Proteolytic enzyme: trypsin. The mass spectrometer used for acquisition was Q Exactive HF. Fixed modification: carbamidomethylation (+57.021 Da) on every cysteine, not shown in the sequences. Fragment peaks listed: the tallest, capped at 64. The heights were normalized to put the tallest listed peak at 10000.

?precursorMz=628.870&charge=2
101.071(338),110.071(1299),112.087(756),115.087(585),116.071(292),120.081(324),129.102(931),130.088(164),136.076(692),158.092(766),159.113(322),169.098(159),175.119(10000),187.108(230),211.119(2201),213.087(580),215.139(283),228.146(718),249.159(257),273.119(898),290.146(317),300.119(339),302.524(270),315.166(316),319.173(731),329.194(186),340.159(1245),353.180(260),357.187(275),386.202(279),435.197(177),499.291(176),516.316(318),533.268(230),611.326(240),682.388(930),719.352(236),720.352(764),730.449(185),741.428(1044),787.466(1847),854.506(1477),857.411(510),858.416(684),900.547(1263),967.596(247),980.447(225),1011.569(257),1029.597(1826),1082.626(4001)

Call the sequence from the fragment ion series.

The neutral mass of the precursor (m/z 628.870, 2+) is 1255.725 Da.

y-ion ladder, read starting at the C-terminus, from H2O plus a proton (19.018):
y1 175.119: +156.101 = R
y2 290.146: +115.027 = D
y4 516.316: +226.170 = a mass that would fit L/I + L/I
y6 730.449: +214.133 = maybe L/I + T; order not shown
y7 787.466: +57.017 = G
y8 900.547: +113.081 = L/I
y9 1029.597: +129.050 = E
Whole peptide (MH+) minus the last y ion: 227.14 = maybe A + R, or L/I + N, or Q + V; order not shown

Stepping through the b ions from the N-terminus, beginning from a proton (1.007):
b2 228.146: +227.139 = maybe A + R, or L/I + N, or Q + V; order not shown
b3 357.187: +129.041 = E
b ion 741.428: +384.241 = a gap that this step does not resolve
b ion 854.506: +113.078 = L/I
b ion 967.596: +113.090 = L/I
b ion 1082.626: +115.030 = D
From the last b ion to the whole peptide (MH+ - H2O): 156.10 = R

Reading, N- to C-terminus: [227.139]ELG[214.133]LLDR (unresolved stretches are given as masses). Each L may be isoleucine.

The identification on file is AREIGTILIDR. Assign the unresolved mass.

227.139 Da is AR, whose residues add up to 227.138.
214.133 Da is TI, whose residues add up to 214.132.
Peptide mass: 1255.725 Da (calculated).

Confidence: very high, 99%
What each peak is: imm. R-NH3 at 112.087, y1-NH3 at 158.092, y1 at 175.119, b2-NH3 at 211.119, int(TI) at 215.139, b2 at 228.146, y2-NH3 at 273.119, y2 at 290.146, a3 at 329.194, b3-NH3 at 340.159, b3 at 357.187, y3-NH3 at 386.202, y4-NH3 at 499.291, y4 at 516.316, b6-NH3 at 611.326, y6 at 730.449, b7 at 741.428, y7 at 787.466, b8 at 854.506, y8 at 900.547, b9 at 967.596, y9-H2O at 1011.569, y9 at 1029.597, b10 at 1082.626